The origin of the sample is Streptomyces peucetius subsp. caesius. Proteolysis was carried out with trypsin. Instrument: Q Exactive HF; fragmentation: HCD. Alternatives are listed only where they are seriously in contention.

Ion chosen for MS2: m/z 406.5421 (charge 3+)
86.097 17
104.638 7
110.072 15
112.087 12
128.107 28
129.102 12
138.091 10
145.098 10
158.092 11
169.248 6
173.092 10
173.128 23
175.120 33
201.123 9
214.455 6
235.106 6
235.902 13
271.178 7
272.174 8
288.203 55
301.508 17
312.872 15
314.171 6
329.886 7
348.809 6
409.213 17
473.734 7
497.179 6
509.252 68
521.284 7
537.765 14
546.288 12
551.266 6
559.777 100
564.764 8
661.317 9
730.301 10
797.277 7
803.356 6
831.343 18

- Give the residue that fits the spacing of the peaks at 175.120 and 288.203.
  Gap of 113.083 observed, consistent with residue mass 113.084 for leucine or isoleucine (L/I).

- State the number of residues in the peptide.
  10 residues.

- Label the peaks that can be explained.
    175.120 y1 +R
  288.203 y2 +L
  546.288 y4 +EE
  661.317 y5 +D
  409.213 y6 2+ +R
  473.734 y7 2+ +E
  509.252 y8 2+ +A
  559.777 y9 2+ +T
  201.123 b2 +VT
  158.092 y1-NH3
  271.178 y2-NH3
  551.266 y9-NH3 2+
  173.128 a2
  145.098 int(TA-CO)
  173.092 int(TA)
  86.097 L/I immonium
  112.087 R-NH3 immonium

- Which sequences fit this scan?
  VTAERDEELR
Estimated confidence: 99%

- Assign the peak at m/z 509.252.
  That's y8 2+ at m/z 509.252, in other words the last 8 residues (AERDEELR), charge 2+.

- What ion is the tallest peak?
  For m/z 559.777, the assignment is y9 2+: the last 9 residues (TAERDEELR), charge 2+.

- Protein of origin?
  Xaa-Pro aminopeptidase (OGH68_18235, A0ABY6IHQ5), residues 196 to 205.

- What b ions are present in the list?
  b2.